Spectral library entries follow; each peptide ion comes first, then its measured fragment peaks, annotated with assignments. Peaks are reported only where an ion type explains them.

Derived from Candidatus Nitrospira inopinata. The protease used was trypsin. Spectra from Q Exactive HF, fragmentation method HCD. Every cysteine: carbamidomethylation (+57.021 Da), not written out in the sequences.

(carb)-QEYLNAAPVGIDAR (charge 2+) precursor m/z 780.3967
(136.076 19%) immonium Y
(144.077 14%) a1
(172.072 67%) b1
(175.119 20%) y1
(246.157 72%) y2
(284.088 25%) b2-NH3
(301.115 99%) b2
(361.184 11%) y3
(436.182 11%) a3
(447.152 12%) b3-NH3
(464.179 42%) b3
(531.290 13%) y5
(727.411 100%) y7
(745.314 10%) b6-NH3
(762.343 22%) b6
(798.448 56%) y8
(869.485 34%) y9
(966.501 9%) y10-NH3
(983.528 64%) y10
(1096.612 27%) y11
(1259.678 11%) y12
(1388.720 12%) y13
Probability: 85%

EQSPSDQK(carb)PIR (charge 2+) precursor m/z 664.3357
(102.055 22%) a1
(157.098 22%) int. SP-CO
(175.119 40%) y1
(185.093 17%) int. SP
(240.098 86%) b2-H2O
(241.082 15%) b2-NH3
(258.109 37%) b2
(300.120 17%) int. PSD
(327.130 35%) b3-H2O
(345.141 11%) b3
(385.256 100%) y3
(428.178 13%) int. PSDQ
(483.754 25%) y8-NH3++
(492.268 44%) y8++
(556.358 16%) y4
(667.388 11%) y5-NH3
(684.416 19%) y5
(782.418 13%) y6-NH3
(799.442 12%) y6
(869.447 14%) y7-NH3
(886.477 20%) y7
(966.501 39%) y8-NH3
(983.528 44%) y8
(1053.532 12%) y9-NH3
(1070.562 35%) y9
Probability: 90%